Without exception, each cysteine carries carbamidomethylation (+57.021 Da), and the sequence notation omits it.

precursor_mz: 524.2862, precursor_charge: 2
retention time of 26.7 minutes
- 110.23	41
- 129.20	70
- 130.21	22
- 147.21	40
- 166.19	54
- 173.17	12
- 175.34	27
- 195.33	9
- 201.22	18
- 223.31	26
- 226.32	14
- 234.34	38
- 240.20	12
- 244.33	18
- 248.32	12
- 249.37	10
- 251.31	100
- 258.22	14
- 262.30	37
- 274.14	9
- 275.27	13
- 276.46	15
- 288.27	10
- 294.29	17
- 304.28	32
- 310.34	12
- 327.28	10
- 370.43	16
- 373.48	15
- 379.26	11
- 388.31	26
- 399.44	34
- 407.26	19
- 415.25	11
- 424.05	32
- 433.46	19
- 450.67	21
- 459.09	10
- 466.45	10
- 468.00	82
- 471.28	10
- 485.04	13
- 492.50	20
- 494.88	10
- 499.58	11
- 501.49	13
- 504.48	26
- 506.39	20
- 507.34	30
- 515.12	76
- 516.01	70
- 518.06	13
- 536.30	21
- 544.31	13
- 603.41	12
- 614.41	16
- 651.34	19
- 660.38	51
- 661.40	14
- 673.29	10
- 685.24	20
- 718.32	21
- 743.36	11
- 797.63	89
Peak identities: b2 = 251.31, y7 = 797.63, y8 2+ = 468.00, p-H2O 2+ = 515.12, y1-H2O = 129.20, y6 = 660.38, imm H = 110.23, y1 = 147.21, y2 = 262.30, y7 2+ = 399.44, y4 = 504.48, a2 = 223.31, b3 = 388.31, b3-H2O = 370.43, y6 M+1 = 661.40, y5 = 603.41
ID: IHHGVIEDK
Confidence: confident
Chemical formula: C46H74N14O14 | Theoretical neutral mass: 1046.5509 Da | Mass error: +6.6 ppm | Explained intensity: 46% | Bonds covered: 7 of 8 | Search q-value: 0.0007 | Source protein: Interphotoreceptor matrix proteoglycan 1 (Impg1, Q8R1W8) | Organism: Mus musculus | Neutral mass: 1046.558 Da

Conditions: Origin (species): Mus musculus. Recorded for this sample: material: retina; genotype: RhoP23H/WT heterozygous; health: retinitis pigmentosa model (autosomal dominant). Protease for the digest: trypsin. MS/MS on Orbitrap Fusion Lumos, fragmentation by HCD. Expect fragment mass errors of up to 0.5 m/z.